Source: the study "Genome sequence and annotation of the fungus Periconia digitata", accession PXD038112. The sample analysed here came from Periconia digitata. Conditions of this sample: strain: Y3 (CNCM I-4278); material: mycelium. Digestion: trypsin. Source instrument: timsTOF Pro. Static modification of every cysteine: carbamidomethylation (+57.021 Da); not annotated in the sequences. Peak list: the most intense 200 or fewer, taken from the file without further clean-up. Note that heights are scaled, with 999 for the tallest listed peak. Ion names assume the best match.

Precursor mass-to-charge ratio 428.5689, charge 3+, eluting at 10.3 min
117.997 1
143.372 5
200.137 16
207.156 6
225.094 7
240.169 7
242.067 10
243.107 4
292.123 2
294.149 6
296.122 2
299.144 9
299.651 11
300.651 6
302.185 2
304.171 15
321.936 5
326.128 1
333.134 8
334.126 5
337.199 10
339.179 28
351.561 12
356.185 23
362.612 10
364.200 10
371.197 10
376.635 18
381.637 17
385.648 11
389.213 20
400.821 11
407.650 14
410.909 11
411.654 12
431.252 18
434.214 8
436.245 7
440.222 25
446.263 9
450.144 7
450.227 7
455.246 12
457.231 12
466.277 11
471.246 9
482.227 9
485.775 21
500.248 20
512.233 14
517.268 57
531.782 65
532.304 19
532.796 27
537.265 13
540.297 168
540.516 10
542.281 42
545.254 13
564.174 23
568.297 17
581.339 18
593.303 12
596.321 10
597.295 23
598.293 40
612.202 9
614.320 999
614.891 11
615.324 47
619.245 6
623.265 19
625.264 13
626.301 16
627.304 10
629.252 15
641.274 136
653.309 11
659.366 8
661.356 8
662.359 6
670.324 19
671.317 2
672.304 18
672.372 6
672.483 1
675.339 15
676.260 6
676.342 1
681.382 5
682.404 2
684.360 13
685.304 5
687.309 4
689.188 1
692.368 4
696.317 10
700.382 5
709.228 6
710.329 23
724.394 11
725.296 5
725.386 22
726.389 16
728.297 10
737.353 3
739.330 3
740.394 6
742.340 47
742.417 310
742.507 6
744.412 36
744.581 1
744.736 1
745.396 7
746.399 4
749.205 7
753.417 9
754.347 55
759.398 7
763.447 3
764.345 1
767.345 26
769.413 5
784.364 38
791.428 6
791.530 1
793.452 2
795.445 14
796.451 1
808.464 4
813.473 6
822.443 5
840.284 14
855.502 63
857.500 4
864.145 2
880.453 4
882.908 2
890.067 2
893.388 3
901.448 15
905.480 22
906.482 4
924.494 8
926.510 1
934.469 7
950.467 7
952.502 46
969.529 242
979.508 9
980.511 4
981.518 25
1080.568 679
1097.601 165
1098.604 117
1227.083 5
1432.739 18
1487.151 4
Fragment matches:
243.107,int(QN)
371.197,y3-H2O
389.213,y3
500.248,y4-NH3
517.268,y4
540.297,y9-H2O²⁺
597.295,y5-NH3
614.320,y5
615.324,y5 iso1
725.386,y6-NH3
726.389,y6-NH3 iso1
742.417,y6
855.502,y7
1080.568,y9-NH3
1097.601,y9
1098.604,y9 iso1
Candidate sequences:
1) SVQNIKPQVDR | 99%
Elemental formula: C54H94N18O18; Matched intensity: 58%; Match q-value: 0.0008